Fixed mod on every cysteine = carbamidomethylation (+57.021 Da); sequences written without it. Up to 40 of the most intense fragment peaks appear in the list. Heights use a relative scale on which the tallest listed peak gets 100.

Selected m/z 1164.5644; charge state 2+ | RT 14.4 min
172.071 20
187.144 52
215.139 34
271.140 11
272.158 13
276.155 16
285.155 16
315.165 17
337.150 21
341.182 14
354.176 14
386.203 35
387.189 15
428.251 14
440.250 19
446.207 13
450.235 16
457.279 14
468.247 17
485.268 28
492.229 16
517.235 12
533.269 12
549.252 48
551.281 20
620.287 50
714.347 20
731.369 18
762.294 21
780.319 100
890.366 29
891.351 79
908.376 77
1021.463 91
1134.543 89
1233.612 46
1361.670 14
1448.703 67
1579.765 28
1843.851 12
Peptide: TLGNVTYMSQVLIQCAGSEEK - very strong
Modified residues: only the fixed ones; Matched intensity: 84%; Bonds covered: 15 of 20; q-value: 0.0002; Precursor neutral mass: 2327.114 Da; Order not shown by the fragments: T1-L2, T6-M8, S18-E19, E20-K21
Ions assigned: 172.07 internal GN | 187.14 a2 | 215.14 b2 | 271.14 internal GNV | 272.16 b3 | 276.16 y2 | 285.16 internal LGN | 315.17 internal NVT | 386.20 b4 | 387.19 y3-18 | 428.25 internal SQVL | 446.21 internal MSQV | 457.28 a5 | 468.25 b5-17 | 485.27 b5 | 492.23 y4 | 549.25 y5 | 620.29 y6 | 731.37 b7-18 | 780.32 y7 | 890.37 y8-18 | 891.35 y8-17 | 908.38 y8 | 1021.46 y9 | 1134.54 y10 | 1233.61 y11 | 1361.67 y12 | 1448.70 y13 | 1843.85 y16

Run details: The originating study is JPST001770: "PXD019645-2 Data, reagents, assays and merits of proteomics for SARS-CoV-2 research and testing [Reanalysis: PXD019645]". Cleavage enzyme: trypsin. MS used: Orbitrap Fusion Lumos.